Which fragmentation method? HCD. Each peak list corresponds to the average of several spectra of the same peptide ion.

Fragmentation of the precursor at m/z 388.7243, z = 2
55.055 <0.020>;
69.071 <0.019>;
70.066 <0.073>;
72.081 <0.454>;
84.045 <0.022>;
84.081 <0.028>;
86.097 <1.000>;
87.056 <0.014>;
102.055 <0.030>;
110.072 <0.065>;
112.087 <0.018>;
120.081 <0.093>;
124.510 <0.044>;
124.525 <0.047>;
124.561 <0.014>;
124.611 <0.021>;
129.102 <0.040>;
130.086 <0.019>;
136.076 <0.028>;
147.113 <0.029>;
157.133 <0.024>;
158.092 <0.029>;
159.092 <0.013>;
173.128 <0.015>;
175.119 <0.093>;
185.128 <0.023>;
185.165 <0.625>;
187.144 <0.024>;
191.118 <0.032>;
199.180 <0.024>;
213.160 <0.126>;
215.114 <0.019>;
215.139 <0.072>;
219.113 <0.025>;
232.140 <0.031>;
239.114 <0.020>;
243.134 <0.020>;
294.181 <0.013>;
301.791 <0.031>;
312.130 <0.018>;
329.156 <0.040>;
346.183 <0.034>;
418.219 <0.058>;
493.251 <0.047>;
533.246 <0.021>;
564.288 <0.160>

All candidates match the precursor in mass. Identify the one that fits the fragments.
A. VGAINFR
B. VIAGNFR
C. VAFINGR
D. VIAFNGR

Candidate D. Counting the matched b and y ions gives 1 for A, 4 for B, 3 for C and 6 for D.

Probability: 0.99
Ions assigned:
72.08 → imm(V)
86.10 → imm(L/I)
87.06 → imm(N)
112.09 → imm(R-NH3)
120.08 → imm(F)
157.13 → internal-IA-CO
158.09 → y1-NH3
175.12 → y1
185.13 → internal-IA
185.17 → a2
191.12 → internal-AF-CO
213.16 → b2
215.11 → y2-NH3
219.11 → internal-AF
232.14 → y2
329.16 → y3-NH3
346.18 → y3
493.25 → y4
564.29 → y5